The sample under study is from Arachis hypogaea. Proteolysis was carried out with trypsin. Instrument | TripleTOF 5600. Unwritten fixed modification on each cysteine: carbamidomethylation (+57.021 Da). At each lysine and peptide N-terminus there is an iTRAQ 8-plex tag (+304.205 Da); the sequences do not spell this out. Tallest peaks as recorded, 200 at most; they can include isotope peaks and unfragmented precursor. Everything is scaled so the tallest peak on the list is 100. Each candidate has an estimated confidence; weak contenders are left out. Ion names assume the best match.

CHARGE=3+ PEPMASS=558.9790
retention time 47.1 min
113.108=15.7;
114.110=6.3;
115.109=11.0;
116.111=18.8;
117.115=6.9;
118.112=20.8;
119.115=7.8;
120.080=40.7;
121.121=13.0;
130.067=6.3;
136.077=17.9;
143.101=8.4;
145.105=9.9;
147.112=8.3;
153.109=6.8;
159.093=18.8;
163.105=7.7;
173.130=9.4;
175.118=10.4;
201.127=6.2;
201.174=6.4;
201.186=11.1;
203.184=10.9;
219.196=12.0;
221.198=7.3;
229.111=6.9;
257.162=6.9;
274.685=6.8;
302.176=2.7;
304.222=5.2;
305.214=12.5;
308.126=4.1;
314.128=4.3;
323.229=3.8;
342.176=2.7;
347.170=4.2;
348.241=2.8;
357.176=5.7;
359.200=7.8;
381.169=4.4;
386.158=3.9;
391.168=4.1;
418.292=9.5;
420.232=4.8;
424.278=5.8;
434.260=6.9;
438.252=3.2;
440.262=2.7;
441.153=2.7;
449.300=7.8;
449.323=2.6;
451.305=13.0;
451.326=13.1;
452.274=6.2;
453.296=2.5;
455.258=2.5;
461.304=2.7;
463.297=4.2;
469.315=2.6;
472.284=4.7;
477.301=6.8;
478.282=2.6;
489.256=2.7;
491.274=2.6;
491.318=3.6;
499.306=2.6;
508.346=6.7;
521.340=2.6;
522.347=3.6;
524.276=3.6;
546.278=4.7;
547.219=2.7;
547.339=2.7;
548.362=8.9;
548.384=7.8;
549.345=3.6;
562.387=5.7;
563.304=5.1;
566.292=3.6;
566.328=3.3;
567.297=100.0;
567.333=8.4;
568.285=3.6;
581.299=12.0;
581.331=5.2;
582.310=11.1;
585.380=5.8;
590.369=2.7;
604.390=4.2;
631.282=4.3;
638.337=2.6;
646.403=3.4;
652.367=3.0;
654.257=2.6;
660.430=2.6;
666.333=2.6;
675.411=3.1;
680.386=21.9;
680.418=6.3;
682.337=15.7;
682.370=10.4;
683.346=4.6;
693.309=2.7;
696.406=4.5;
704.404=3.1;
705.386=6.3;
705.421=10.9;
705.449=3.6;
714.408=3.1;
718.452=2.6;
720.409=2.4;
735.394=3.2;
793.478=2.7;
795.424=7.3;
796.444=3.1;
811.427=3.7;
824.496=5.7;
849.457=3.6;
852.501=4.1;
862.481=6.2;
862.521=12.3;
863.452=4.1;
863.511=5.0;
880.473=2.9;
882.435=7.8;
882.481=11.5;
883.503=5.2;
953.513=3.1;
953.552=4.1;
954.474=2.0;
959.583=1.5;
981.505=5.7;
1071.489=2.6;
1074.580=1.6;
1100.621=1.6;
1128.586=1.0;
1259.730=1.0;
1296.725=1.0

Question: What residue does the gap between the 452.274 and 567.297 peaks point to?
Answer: With a residue mass of 115.027, aspartate (D) matches the gap of 115.023.

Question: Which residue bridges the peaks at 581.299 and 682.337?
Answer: The separation is 101.038, consistent with threonine (T) at residue mass 101.048.

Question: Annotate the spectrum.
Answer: reporter = 113.108 | reporter = 114.110 | reporter = 115.109 | reporter = 116.111 | reporter = 117.115 | reporter = 118.112 | reporter = 119.115 | reporter = 121.121 | Imm-Y = 136.077 | y1 = 175.118 | y2-NH3 = 257.162 | y3-NH3 = 420.232 | a1 = 424.278 | b1 = 452.274 | y4 = 524.276 | y5-H2O = 563.304 | b2 = 567.297 | y5 = 581.299 | b3 = 680.386 | y6 = 682.337 | y6 iso1 = 683.346 | b4 = 793.478 | y7 = 795.424 | b5-H2O = 862.481 | y8 = 882.481

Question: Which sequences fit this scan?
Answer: FDIISLTGSYVR (confidence 99%)